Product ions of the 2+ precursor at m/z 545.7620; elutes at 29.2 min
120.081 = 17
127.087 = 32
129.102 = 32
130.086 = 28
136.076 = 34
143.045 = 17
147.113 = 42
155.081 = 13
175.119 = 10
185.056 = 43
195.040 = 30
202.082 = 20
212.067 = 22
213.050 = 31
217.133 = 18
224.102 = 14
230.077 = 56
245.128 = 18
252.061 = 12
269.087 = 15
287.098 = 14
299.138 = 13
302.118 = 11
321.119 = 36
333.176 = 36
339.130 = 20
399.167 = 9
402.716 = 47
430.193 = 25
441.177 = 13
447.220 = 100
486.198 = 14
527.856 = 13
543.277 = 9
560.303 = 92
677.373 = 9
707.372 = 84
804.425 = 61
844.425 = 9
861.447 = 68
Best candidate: DNGPFINGEK 99%
PTMs: none
Formula: C47H71N13O17
Mass error: +0.3 ppm
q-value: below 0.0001
Order not shown by the fragments: D1-N2, G8-E9
Peak assignments: 120.081 (imm(F)), 127.087 (int. GP-CO), 129.102 (y1-H2O), 130.086 (y1-NH3), 147.113 (y1), 155.081 (int. GP), 202.082 (a2), 212.067 (b2-H2O), 213.050 (b2-NH3), 217.133 (int. PF-CO), 230.077 (b2), 245.128 (int. PF), 269.087 (b3-H2O), 287.098 (b3), 333.176 (y3), 402.716 (y7++), 430.193 (y4-NH3), 447.220 (y4), 543.277 (y5-NH3), 560.303 (y5), 707.372 (y6), 804.425 (y7), 844.425 (y8-NH3), 861.447 (y8)

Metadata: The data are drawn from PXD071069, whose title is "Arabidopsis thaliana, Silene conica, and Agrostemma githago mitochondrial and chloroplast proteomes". The study asks how loss of mitochondrial tRNA and ribosomal protein genes has reshaped the mitochondrial translation machinery, by comparing proteomes of purified mitochondria, purified chloroplasts and total leaf tissue across flowering plants with different mitochondrial gene content. Two biological replicates were taken per species and sample type. This subset holds the Arabidopsis thaliana purified chloroplast replicates. Proteolytic enzyme: trypsin. Instrument = Q Exactive HF; fragmentation = HCD.